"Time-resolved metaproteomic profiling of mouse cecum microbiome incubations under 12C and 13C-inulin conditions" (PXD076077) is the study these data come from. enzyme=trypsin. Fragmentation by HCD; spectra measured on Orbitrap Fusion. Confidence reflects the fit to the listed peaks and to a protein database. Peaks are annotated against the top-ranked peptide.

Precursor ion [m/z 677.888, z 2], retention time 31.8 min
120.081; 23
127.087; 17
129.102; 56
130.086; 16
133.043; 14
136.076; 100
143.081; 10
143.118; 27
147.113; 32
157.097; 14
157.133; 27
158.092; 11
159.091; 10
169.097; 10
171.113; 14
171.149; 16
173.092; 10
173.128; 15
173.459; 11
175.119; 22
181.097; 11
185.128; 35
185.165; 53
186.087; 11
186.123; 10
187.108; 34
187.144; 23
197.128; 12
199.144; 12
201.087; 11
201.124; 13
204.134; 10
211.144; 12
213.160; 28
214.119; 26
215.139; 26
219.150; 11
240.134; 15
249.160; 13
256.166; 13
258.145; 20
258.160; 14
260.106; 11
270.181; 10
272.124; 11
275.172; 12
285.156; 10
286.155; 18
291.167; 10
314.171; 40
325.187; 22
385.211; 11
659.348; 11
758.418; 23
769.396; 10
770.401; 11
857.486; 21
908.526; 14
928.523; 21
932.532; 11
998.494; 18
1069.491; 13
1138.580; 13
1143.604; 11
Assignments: 147.113 y1 | 275.172 y2 | 659.348 y6 | 758.418 y7 | 857.486 y8 | 928.523 y9 | 185.128 b2 | 314.171 b3 | 129.102 y1-H2O | 130.086 y1-NH3 | 258.145 y2-NH3 | 157.133 a2 | 270.181 internal AVV | 285.156 internal GVQ | 385.211 internal AELA
Call: IAELAVVNNGVQK, probability 0.99
Modifications: none
Molecular formula: C59H103N17O19
Calculated mass: 1353.7616 Da
Backbone bonds with an ion: 8 of 12
Observed mass: 1353.761 Da